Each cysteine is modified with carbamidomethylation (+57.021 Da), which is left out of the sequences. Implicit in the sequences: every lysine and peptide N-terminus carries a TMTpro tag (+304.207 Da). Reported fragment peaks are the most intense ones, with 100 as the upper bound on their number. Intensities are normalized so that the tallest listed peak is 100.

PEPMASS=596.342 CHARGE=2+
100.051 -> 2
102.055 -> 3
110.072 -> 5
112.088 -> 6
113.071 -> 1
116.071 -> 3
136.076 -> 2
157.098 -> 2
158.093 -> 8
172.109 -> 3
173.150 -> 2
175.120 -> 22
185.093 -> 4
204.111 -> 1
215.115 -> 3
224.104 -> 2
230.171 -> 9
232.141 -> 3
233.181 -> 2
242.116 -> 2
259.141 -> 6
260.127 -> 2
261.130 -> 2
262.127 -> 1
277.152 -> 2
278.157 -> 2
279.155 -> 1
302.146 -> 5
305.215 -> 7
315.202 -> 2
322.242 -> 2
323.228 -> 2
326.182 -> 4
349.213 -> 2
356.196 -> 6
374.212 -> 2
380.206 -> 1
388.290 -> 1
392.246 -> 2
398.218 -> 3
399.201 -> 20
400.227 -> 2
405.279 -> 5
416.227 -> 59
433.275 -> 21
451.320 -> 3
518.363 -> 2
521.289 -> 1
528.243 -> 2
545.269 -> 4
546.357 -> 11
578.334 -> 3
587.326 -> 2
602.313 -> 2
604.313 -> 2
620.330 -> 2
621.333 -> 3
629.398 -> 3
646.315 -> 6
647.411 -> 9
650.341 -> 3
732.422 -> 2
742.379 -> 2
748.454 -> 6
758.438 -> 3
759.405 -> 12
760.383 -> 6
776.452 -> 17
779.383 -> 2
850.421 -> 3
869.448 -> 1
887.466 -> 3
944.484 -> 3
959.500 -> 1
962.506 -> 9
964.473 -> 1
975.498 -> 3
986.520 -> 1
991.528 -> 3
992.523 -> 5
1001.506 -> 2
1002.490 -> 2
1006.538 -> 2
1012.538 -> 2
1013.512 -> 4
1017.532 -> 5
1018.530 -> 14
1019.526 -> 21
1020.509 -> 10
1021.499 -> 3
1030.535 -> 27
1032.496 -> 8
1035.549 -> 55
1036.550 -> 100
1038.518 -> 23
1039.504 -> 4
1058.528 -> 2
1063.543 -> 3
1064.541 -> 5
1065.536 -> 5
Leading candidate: QLTEPSGR
Conf.: very strong
Next best: none close
Molecular formula: C44[13C]7H87N13[15N]2O17 | Calculated mass: 1190.6580 Da | Bonds covered: 6 of 7 | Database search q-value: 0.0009 | Observed mass: 1190.669 Da | Order not fixed by the main ion series: P5-S6
Fragment annotation:
y1: 175.12
y2: 232.14
y4: 416.23
y5: 545.27
y6: 646.32
y7: 759.41
y7++: 380.21
b1: 433.28
b2: 546.36
b3: 647.41
b4: 776.45
y1-NH3: 158.09
y2-NH3: 215.12
y3-NH3: 302.15
y4-H2O: 398.22
y4-NH3: 399.20
y5-NH3: 528.24
y7-NH3: 742.38
b3-H2O: 629.40
b4-H2O: 758.44
a1: 405.28
a2: 518.36
a4: 748.45
internal-PSG-H2O: 224.10
internal-PSG: 242.12
E immonium: 102.06
R-NH3 immonium: 112.09
cleaved tag: 305.22

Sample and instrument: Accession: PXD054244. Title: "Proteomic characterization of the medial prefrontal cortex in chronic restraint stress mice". Sample from Mus musculus. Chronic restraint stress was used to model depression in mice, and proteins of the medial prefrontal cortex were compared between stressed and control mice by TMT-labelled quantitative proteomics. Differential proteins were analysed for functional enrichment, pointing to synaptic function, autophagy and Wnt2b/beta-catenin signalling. The sample: material: medial prefrontal cortex. Proteins were subjected to digestion with trypsin. Instrument | Orbitrap Fusion Lumos.